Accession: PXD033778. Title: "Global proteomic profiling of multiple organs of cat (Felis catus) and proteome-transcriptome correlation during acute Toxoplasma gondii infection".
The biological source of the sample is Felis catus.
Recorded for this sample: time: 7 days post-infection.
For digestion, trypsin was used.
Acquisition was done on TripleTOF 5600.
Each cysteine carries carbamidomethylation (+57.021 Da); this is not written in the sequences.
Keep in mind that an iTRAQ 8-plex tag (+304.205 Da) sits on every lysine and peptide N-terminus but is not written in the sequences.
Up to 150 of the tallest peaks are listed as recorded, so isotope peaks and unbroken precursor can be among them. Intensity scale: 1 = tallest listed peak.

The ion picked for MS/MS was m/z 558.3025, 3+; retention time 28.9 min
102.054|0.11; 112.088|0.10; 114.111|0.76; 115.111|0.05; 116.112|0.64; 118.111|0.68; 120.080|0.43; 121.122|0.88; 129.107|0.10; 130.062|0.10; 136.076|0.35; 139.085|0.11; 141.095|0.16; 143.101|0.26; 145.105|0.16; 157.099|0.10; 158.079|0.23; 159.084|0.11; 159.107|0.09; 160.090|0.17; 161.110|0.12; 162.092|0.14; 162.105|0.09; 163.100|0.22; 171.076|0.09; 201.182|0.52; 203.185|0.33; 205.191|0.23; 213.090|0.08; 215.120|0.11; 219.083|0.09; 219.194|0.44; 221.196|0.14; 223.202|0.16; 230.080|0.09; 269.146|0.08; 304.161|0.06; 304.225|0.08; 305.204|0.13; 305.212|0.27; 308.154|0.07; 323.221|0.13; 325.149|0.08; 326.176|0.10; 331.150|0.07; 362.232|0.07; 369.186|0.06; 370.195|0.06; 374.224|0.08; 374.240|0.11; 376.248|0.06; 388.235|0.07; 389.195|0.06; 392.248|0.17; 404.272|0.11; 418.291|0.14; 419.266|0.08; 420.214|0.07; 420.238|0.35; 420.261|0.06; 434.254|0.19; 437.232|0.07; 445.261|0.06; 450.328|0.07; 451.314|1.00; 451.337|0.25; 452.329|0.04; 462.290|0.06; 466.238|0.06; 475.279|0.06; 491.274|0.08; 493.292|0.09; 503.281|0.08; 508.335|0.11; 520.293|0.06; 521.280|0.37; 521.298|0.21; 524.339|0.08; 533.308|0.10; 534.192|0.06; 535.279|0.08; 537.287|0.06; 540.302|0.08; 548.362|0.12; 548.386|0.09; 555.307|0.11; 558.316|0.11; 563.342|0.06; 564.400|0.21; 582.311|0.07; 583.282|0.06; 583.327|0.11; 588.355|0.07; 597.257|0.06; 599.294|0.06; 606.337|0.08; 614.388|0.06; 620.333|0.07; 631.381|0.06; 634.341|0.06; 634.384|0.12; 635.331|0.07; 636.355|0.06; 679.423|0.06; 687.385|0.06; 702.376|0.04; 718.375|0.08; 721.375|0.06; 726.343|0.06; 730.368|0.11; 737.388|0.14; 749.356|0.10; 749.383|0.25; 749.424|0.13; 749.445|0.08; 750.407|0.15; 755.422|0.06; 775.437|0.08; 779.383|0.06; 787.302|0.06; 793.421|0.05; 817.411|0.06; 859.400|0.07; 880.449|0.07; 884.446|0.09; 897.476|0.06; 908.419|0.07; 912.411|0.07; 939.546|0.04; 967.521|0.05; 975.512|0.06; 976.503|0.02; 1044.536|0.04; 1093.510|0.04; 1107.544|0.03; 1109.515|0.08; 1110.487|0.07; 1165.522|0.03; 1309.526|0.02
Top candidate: SEIDMNDIK
Estimated probability: 99%
Mods: only the fixed ones; Precursor error: -6.3 ppm; Explained intensity: 32%; Bond coverage: 8 of 8; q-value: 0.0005; Protein's organism: Felis catus; Order not fixed by the main ion series: none
Fragment matches:
y_1	451.314
reporter	121.122
reporter	114.111
reporter	118.111
reporter	116.112
b_2	521.280
intact tag	305.212
b_4	749.383
y_2	564.400
b_1	392.248
b_3	634.384
Imm-E	102.054
a_2	493.292
b_7	1109.515
b_2-H2O	503.281
b_5	880.449
y_4-H2O^2	388.235
y_3	679.423
reporter	115.111